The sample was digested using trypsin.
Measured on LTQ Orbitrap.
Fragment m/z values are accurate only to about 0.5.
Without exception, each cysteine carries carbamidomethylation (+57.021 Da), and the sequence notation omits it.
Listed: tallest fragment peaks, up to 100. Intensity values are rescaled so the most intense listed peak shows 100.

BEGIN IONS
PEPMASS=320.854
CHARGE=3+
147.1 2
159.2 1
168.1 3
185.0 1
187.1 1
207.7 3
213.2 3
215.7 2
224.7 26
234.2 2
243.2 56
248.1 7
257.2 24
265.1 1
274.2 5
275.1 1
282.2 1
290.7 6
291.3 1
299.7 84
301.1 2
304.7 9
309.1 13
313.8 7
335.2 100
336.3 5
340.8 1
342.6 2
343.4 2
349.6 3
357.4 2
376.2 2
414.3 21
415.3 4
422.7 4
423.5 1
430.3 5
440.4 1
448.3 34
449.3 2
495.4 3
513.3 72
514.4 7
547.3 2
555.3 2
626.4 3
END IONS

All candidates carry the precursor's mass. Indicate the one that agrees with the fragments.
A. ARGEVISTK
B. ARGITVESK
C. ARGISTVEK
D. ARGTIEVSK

Option A, ARGEVISTK. Series b and y, matched ions: 15 for A, 4 for B, 4 for C and 2 for D.

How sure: 99%
Explained peaks: 168.1 is y3 2+; 207.7 is b4 2+; 224.7 is y4 2+; 257.2 is a3 or b5 2+; 274.2 is y5 2+; 304.7 is b6-H2O 2+; 313.8 is b6 2+; 335.2 is y3; 357.4 is b7 2+; 414.3 is b4; 415.3 is b4 iso1; 430.3 is y4-H2O; 448.3 is y4; 449.3 is y4 iso1; 513.3 is b5; 514.4 is b5 iso1; 547.3 is y5; 626.4 is b6